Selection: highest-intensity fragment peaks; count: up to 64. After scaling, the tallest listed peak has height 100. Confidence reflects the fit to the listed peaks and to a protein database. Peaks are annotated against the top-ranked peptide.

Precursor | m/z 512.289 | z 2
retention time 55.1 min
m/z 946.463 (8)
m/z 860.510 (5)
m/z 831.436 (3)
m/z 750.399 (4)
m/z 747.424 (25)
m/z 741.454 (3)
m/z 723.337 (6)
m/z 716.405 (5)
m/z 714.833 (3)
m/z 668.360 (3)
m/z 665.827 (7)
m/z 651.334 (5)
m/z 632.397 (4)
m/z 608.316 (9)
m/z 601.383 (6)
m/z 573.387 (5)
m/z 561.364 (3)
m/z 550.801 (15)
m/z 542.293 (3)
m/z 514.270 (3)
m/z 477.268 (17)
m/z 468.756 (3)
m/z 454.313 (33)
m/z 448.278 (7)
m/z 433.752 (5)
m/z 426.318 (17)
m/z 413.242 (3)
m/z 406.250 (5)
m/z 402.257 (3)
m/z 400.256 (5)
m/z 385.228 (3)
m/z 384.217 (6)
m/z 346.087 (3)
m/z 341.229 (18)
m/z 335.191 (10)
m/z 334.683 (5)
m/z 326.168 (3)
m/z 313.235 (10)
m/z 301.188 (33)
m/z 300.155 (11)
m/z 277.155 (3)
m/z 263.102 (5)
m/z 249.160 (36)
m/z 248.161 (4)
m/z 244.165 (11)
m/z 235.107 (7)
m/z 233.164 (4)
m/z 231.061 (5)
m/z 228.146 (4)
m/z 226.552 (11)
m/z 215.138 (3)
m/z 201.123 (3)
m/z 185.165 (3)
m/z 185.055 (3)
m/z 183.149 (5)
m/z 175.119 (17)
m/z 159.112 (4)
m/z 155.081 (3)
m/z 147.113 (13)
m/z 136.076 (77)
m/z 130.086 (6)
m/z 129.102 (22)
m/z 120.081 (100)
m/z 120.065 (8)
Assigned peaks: 147.113 is y1 | 248.161 is y2 | 335.191 is y3 | 448.278 is y4 | 561.364 is y5 | 632.397 is y6 | 747.424 is y7 | 860.510 is y8 | 277.155 is b2 | 129.102 is y1-H2O | 130.086 is y1-NH3 | 249.160 is a2 | 300.155 is internal IDA | 413.242 is internal IDAI | 136.076 is Imm-Y
First choice: YIDAILSTK
Reliability: 99%
Next best: none in contention
Modified residues: none | Chemical formula: C47H78N10O15 | Calculated monoisotopic mass: 1022.5648 Da | Explained intensity: 33% | Cleavages seen: 8 of 8

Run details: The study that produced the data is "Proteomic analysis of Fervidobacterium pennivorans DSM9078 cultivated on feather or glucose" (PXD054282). This sample is of Fervidobacterium pennivorans DSM 9078 origin. Proteins were extracted by bead-beating, briefly run into SDS-PAGE as a single band, alkylated and digested with trypsin. Peptides were analysed on an Orbitrap Exploris 480 in data-dependent mode and quantified by spectral counting. Experimental condition: strain: DSM 9078; genome: CP003260. The protein sample was treated with trypsin for digestion. The instrument used was Orbitrap Exploris 480.